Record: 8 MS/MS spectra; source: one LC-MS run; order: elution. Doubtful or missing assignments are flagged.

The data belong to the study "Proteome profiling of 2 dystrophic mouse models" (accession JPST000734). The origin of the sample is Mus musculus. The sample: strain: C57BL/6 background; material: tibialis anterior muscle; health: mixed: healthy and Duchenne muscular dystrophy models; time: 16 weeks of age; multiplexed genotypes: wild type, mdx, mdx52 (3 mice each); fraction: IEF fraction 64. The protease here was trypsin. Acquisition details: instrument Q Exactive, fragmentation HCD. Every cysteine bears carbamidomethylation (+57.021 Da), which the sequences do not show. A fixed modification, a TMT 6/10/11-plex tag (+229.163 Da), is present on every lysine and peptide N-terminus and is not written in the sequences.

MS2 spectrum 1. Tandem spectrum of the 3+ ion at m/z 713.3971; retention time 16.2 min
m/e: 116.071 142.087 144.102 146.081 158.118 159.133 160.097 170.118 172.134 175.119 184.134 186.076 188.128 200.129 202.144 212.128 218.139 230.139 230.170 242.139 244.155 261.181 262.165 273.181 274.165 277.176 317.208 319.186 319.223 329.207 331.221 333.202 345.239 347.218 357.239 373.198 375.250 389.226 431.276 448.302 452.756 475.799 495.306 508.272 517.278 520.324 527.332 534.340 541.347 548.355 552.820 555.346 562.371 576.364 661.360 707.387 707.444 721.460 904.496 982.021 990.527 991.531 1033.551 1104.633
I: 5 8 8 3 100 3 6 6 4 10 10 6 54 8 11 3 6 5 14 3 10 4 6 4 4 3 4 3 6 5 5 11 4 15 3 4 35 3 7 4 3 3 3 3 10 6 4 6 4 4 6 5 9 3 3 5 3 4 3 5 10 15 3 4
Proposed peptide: TTKAEDENEKER picked at isotope +1 [medium]
Peaks accounted for: 175.119 (y1+), 230.170 (cleaved tag), 331.221 (b1+), 452.756 (y5++), 495.306 (b5++), 508.272 (y6-H2O++), 517.278 (y6++), 552.820 (b6++), 707.387 (precursor-NH3+++), 1033.551 (y6+), 1104.633 (b6+)

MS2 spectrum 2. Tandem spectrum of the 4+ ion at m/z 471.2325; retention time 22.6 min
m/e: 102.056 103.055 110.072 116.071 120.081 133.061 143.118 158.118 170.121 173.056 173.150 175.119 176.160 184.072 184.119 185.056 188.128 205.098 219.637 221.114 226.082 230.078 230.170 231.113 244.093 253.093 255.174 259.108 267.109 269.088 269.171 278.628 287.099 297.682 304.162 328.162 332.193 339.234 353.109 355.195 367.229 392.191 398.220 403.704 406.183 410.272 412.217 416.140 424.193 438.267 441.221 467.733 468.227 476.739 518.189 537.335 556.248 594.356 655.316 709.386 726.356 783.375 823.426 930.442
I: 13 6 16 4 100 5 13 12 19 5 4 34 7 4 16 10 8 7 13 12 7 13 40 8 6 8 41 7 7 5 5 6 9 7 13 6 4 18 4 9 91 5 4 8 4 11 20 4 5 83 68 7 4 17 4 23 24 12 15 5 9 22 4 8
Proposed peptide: HAVGN[Deamidated]NEFGAVDHER [fairly high]
Modified residues: deamidation on N5
Theoretical neutral mass: 1880.8968 Da
Peaks accounted for: 102.056 (imm. E), 110.072 (imm. H), 120.081 (imm. F), 173.056 (internal GN[Deamidated]), 175.119 (y1+), 184.119 (b1++), 205.098 (internal FG), 219.637 (b2++), 221.114 (y3++), 226.082 (internal NE-H2O), 230.078 (internal N[Deamidated]N), 230.170 (cleaved tag), 244.093 (internal NE), 253.093 (internal DH), 267.109 (internal HE), 269.171 (b3++), 278.628 (y4++), 287.099 (internal GN[Deamidated]N), 297.682 (b4++), 304.162 (y2+), 328.162 (y5++), 339.234 (a1+), 355.195 (b5++), 367.229 (b1+), 392.191 (y7++), 403.704 (b6-NH3++), 410.272 (a2+), 412.217 (b6++), 416.140 (internal GN[Deamidated]NE), 424.193 (y3-NH3+), 438.267 (b2+), 441.221 (y3+), 467.733 (b7-H2O++), 468.227 (b7-NH3++), 476.739 (b7++), 537.335 (b3+), 556.248 (y4+), 594.356 (b4+), 655.316 (y5+), 709.386 (b5+), 726.356 (y6+), 783.375 (y7+), 823.426 (b6+), 930.442 (y8+)

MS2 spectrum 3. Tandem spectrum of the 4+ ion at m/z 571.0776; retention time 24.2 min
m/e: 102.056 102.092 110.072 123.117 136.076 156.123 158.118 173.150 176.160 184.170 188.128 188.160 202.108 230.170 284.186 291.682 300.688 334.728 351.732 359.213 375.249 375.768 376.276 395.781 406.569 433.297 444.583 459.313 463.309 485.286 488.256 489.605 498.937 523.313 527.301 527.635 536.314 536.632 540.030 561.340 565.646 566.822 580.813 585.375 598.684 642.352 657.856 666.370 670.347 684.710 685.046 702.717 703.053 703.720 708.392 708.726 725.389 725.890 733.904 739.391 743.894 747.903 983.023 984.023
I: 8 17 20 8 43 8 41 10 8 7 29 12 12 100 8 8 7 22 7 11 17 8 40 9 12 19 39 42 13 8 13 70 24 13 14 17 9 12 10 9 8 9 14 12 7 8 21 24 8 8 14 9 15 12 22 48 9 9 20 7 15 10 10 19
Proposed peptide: EEGKEEW[Oxidation]EKGK [low]
Peaks accounted for: 102.056 (imm. E), 230.170 (cleaved tag), 359.213 (b1+), 376.276 (y1+), 395.781 (y3++), 433.297 (y2+), 488.256 (b2+), 561.340 (y5++), 566.822 (precursor-NH3++++), 580.813 (b6++), 598.684 (y9+++)

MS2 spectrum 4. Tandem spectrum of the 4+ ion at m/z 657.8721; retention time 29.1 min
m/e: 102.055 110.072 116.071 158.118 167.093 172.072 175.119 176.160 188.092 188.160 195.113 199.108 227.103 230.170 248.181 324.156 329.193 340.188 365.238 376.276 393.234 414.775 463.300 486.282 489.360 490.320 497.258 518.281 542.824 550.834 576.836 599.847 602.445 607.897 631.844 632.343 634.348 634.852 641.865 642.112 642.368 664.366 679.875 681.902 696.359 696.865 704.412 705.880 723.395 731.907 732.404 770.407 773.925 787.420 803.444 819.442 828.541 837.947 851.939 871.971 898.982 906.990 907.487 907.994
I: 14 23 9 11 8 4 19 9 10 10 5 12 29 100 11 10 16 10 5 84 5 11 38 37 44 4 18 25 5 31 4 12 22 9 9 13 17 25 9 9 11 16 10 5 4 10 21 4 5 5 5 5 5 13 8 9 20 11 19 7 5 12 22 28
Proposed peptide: RKNQDEESQEPPELLK picked at isotope +1 [high]
Modified residues: only the fixed ones
Theoretical neutral mass: 2626.4535 Da
Peaks accounted for: 102.055 (imm. E), 230.170 (cleaved tag), 324.156 (internal EPP), 340.188 (internal PEL), 376.276 (y1+), 414.775 (y5++), 463.300 (y6++), 489.360 (y2+), 550.834 (b5++), 602.445 (y3+), 679.875 (b7++), 723.395 (b8++), 787.420 (b9++), 828.541 (y5+), 851.939 (b10++)

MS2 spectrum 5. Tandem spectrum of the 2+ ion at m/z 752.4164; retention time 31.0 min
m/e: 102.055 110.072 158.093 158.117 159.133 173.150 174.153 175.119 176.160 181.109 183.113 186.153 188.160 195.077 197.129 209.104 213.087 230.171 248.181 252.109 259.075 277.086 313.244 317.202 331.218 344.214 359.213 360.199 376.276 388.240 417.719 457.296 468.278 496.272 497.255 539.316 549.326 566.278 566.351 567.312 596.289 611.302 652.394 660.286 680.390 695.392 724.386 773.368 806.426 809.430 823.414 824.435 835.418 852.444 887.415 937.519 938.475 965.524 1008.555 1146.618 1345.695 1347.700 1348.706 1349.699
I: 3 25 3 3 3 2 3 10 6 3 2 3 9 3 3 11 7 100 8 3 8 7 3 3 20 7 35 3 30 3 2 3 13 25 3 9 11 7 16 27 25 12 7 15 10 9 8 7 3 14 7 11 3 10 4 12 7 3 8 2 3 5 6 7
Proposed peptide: EHAIEEW[Trp->Kynurenin]K [fairly high]
Modified residues: oxidation to kynurenine on W7
Theoretical neutral mass: 1502.8135 Da
Peaks accounted for: 102.055 (imm. E), 110.072 (imm. H), 181.109 (internal HA-CO), 209.104 (internal HA), 230.171 (cleaved tag), 331.218 (a1+), 359.213 (b1+), 376.276 (y1+), 468.278 (a2+), 496.272 (b2+), 539.316 (a3+), 549.326 (y2-NH3+), 566.351 (y2+), 567.312 (b3+), 652.394 (a4+), 680.390 (b4+), 695.392 (y3+), 806.426 (y4-H2O+), 809.430 (b5+), 824.435 (y4+), 937.519 (y5+), 938.475 (b6+), 1008.555 (y6+)

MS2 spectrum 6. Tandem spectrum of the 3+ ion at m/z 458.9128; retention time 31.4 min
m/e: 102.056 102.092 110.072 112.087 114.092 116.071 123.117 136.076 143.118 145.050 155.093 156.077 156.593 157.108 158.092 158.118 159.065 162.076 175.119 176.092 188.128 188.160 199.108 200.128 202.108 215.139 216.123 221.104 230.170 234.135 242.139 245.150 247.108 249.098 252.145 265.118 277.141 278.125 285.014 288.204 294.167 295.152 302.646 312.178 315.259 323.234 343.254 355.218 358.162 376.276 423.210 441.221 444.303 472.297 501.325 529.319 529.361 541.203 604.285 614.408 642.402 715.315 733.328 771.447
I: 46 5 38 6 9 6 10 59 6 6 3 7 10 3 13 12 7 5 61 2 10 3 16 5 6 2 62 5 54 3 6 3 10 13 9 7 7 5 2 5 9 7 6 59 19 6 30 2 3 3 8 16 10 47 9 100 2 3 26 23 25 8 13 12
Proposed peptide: IEGLEYEHR [high]
Modified residues: only the fixed ones
Theoretical neutral mass: 1373.7142 Da
Peaks accounted for: 102.056 (imm. E), 110.072 (imm. H), 112.087 (imm. R-NH3), 136.076 (imm. Y), 156.593 (y2++), 157.108 (y1-H2O+), 158.092 (y1-NH3+), 175.119 (y1+), 230.170 (cleaved tag), 294.167 (y2-H2O+), 295.152 (y2-NH3+), 302.646 (y4++), 312.178 (y2+), 315.259 (a1+), 343.254 (b1+), 358.162 (y5-H2O++), 423.210 (y3-H2O+), 441.221 (y3+), 444.303 (a2+), 472.297 (b2+), 501.325 (a3+), 529.319 (b3+), 604.285 (y4+), 614.408 (a4+), 642.402 (b4+), 715.315 (y5-H2O+), 733.328 (y5+), 771.447 (b5+)

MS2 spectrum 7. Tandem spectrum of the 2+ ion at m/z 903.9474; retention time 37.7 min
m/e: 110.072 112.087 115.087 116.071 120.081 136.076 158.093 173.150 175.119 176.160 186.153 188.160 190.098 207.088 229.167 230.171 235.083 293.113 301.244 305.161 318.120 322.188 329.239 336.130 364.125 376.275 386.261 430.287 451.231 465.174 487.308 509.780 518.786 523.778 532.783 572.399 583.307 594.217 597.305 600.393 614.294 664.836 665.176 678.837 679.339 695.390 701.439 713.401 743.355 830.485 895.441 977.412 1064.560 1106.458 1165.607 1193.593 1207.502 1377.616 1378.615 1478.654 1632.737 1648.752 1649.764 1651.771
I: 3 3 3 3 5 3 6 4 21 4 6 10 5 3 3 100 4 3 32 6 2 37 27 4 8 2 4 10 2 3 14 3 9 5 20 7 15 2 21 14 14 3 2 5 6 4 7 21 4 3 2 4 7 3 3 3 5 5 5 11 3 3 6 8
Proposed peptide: VTGLTED[Dehydrated]HEYEFR [fairly high]
Modified residues: dehydration on D7
Theoretical neutral mass: 1805.8787 Da
Peaks accounted for: 110.072 (imm. H), 112.087 (imm. R-NH3), 120.081 (imm. F), 136.076 (imm. Y), 158.093 (y1-NH3+), 175.119 (y1+), 207.088 (internal D[Dehydrated]H-CO), 230.171 (cleaved tag), 235.083 (internal D[Dehydrated]H), 293.113 (internal EY), 301.244 (a1+), 305.161 (y2-NH3+), 322.188 (y2+), 329.239 (b1+), 364.125 (internal ED[Dehydrated]H), 430.287 (b2+), 451.231 (y3+), 465.174 (internal TED[Dehydrated]H), 487.308 (b3+), 523.778 (b8-H2O++), 532.783 (b8++), 572.399 (a4+), 597.305 (b9++), 600.393 (b4+), 614.294 (y4+), 678.837 (b10++), 679.339 (b10++ M+1), 701.439 (b5+), 743.355 (b11++), 830.485 (b6+), 895.441 (precursor-NH3++), 977.412 (y7+), 1064.560 (b8+), 1106.458 (y8+), 1165.607 (a9+), 1193.593 (b9+), 1207.502 (y9+), 1377.616 (y11+), 1378.615 (y11+ M+1), 1478.654 (y12+)

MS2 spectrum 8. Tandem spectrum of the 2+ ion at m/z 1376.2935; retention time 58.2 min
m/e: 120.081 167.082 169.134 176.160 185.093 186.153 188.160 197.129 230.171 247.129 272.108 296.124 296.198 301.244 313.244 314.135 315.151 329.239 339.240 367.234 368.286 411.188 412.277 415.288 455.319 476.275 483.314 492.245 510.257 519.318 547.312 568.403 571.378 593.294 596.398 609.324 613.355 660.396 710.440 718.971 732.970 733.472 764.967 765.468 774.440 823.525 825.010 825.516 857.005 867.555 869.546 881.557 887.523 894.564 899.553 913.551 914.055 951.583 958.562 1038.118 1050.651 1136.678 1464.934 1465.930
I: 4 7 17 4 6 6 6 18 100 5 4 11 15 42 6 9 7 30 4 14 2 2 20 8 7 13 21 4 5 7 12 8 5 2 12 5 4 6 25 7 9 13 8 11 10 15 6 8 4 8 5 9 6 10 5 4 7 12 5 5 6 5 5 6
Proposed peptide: VM[Oxidation]AINLAGVGKPSLPSEPVVALD [high]
Modified residues: oxidation on M2
Theoretical neutral mass: 2750.5658 Da
Peaks accounted for: 230.171 (cleaved tag), 247.129 (y2+), 296.124 (internal PSE-H2O), 296.198 (internal PVV), 301.244 (a1+), 314.135 (internal PSE), 329.239 (b1+), 367.234 (internal PVVA), 411.188 (internal PSEP), 412.277 (b2-CH4SO+), 476.275 (b2+), 483.314 (b3-CH4SO+), 510.257 (internal PSEPV), 519.318 (a3+), 547.312 (b3+), 571.378 (internal GVGK), 596.398 (b4-CH4SO+), 609.324 (internal PSEPVV), 613.355 (y6+), 660.396 (b4+), 710.440 (b5-CH4SO+), 764.967 (b11++), 765.468 (b11++ M+1), 774.440 (b5+), 823.525 (b6-CH4SO+), 857.005 (b13++), 887.523 (b6+), 894.564 (b7-CH4SO+), 913.551 (b14++), 914.055 (b14++ M+1), 951.583 (b8-CH4SO+), 958.562 (b7+), 1050.651 (b9-CH4SO+), 1464.934 (b11-CH4SO+), 1465.930 (b11-CH4SO+ M+1)